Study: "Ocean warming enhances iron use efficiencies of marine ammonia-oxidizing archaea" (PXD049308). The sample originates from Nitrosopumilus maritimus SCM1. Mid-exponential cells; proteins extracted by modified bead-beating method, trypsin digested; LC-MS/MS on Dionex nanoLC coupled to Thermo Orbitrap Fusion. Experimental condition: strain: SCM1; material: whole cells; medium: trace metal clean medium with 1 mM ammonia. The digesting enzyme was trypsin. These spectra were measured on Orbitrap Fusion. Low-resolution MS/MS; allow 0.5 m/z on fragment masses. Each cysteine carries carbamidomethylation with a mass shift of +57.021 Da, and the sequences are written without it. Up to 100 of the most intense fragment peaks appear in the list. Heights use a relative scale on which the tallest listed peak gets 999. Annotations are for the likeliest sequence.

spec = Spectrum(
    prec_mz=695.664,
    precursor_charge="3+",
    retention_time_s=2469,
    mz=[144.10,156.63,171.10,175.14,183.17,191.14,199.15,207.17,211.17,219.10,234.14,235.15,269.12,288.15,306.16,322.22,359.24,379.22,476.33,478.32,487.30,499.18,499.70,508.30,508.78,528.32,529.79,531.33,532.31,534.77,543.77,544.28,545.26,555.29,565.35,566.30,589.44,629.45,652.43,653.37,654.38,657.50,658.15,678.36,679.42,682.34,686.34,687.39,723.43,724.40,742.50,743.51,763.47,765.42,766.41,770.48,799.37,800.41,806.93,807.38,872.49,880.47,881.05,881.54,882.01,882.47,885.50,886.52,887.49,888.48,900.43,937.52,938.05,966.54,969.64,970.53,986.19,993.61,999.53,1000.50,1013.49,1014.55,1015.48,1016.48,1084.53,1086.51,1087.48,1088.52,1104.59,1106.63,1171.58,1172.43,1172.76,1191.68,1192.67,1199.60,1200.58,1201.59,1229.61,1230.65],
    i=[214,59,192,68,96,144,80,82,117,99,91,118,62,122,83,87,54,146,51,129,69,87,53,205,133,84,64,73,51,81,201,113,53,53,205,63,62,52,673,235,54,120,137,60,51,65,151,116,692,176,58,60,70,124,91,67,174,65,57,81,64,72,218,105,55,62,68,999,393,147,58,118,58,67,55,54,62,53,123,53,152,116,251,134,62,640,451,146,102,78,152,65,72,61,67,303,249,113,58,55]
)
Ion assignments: 175.14 y1 +R, 322.22 y2 +F, 379.22 y3 +G, 478.32 y4 +V, 565.35 y5 +S, 652.43 y6 +S, 723.43 y7 +A, 886.52 y8 +Y, 999.53 y9 +I, 199.15 b4++, 555.29 b6 +GT, 686.34 b7 +M, 799.37 b8 +L, 900.43 b9 +T, 1015.48 b10 +D, 508.30 b10++, 1086.51 b11 +A, 543.77 b11++, 1199.60 b12 +I, 534.77 b11-H2O++, 872.49 a9, 566.30 y5 M+1, 653.37 y6 M+1, 724.40 y7 M+1, 800.41 b8 M+1, 887.49 y8 M+1, 1000.50 y9 M+1, 1016.48 b10 M+1, 1087.48 b11 M+1, 1200.58 b12 M+1
Assignment: SGDHGTMLTDAIYASSVGFR
Probability: 99%
PTMs: none
Elemental formula: C89H137N25O31S
Calculated monoisotopic mass: 2083.9633 Da
Intensity explained: 54%